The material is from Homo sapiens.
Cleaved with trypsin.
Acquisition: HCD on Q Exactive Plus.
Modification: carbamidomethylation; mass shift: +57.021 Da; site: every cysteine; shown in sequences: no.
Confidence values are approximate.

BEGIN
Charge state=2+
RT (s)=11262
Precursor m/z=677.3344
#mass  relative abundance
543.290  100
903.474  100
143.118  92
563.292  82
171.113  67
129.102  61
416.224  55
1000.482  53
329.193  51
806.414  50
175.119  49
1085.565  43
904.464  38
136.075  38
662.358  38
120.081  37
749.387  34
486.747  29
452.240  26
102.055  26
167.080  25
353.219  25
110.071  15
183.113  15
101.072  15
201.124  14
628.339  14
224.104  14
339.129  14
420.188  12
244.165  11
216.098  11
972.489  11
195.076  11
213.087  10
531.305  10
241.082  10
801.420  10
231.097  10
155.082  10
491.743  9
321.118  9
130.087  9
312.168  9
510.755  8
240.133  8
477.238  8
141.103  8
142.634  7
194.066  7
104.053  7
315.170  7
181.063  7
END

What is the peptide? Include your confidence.
AVLS(ph)PGSVFSPGR
How sure: 99%

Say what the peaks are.
120.081 imm. F, 143.118 a2, 155.082 int PG, 171.113 b2, 175.119 y1, 312.168 y3-NH3, 329.193 y3, 353.219 b4-H3PO4, 416.224 y4, 452.240 y9++, 486.747 y10-H3PO4++, 543.290 y11-H3PO4++, 563.292 y5, 628.339 p-H3PO4++, 662.358 y6, 749.387 y7, 806.414 y8, 903.474 y9, 972.489 y10-H3PO4, 1085.565 y11-H3PO4

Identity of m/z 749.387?
Ion y7 is the peak at m/z 749.387: the last 7 residues (SVFSPGR), charge 1+.

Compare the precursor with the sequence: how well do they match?
Calculation gives m/z 677.3318, hence an error of +3.9 ppm.

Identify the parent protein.
Inositol-trisphosphate 3-kinase B (ITPKB, P27987), residues 40 to 52.